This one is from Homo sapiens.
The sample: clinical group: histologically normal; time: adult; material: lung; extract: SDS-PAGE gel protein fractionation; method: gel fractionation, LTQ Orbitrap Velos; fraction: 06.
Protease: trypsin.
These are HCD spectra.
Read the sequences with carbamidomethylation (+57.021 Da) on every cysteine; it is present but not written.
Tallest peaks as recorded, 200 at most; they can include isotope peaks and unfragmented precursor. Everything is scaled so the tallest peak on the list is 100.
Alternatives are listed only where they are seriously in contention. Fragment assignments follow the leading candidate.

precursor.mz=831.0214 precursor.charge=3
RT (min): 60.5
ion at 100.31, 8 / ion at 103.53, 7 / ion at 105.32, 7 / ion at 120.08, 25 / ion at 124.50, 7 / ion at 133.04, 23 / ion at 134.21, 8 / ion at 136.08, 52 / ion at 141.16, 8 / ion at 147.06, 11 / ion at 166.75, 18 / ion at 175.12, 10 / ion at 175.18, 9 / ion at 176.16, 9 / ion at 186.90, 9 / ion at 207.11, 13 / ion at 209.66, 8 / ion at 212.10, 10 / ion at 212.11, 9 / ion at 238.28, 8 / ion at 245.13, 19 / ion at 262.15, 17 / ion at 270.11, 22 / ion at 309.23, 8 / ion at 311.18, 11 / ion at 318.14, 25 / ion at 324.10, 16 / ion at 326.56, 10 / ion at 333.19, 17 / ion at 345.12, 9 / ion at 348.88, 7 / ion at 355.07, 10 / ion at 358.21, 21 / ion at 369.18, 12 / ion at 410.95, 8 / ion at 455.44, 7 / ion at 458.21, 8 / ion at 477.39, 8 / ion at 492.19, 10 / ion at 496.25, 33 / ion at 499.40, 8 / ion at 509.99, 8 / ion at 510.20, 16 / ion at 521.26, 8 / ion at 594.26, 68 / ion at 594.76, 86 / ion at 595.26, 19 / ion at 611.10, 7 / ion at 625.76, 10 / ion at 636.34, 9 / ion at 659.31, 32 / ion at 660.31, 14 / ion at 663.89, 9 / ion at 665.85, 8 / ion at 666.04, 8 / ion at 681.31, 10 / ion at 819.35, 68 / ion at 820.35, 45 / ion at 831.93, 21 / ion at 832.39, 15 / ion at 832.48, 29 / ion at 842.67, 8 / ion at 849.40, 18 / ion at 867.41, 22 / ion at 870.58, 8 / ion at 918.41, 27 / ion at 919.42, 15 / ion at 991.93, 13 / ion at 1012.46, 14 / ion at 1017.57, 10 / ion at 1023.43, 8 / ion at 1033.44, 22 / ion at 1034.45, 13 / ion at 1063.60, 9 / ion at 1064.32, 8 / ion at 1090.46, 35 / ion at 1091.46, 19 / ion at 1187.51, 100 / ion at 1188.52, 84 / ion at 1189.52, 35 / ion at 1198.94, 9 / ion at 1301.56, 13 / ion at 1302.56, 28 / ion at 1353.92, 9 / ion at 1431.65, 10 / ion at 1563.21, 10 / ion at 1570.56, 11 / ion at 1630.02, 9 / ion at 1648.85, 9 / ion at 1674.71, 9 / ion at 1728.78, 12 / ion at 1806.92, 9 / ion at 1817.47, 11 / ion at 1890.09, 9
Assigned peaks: y1 = 175.12 | y2 = 262.15 | y3 = 333.19 | y4 = 496.25 | y5 = 659.31 | y6 = 819.35 | y7 = 918.41 | y8 = 1033.44 | y9 = 1090.46 | y10 = 1187.51 | y10^2 = 594.26 | y11 = 1301.56 | b4 = 510.20 | b7 = 867.41 | y2-17 = 245.13 | b4-18 = 492.19 | b7-18 = 849.40 | b8-18 = 1012.46 | internal NP = 212.10 | internal PGD = 270.11 | internal YC = 324.10 | internal PFL = 358.21 | internal PGDV = 369.18 | internal PFLYC = 681.31 | imm(F) = 120.08 | imm(C(cam)) = 133.04 | imm(Y) = 136.08 | y10^2+i = 594.76 | y10^2+2i = 595.26 | y5+i = 660.31 | y6+i = 820.35 | y7+i = 919.42 | y8+i = 1034.45 | y9+i = 1091.46 | y10+i = 1188.52 | y10+2i = 1189.52
Candidate peptides: {"(+43.01)-FSTMPFLYCNPGDVCYYASR": "99%"}
Modifications: carbamylation on the N-terminus | Formula: C111H155N27O33S3 | Precursor error: -0.8 ppm | Backbone bonds with an ion: 13 of 19 | Species: Homo sapiens | Precursor neutral mass: 2490.042 Da | Residues the ladder does not order: F1-M4, P5-L7, Y8-C9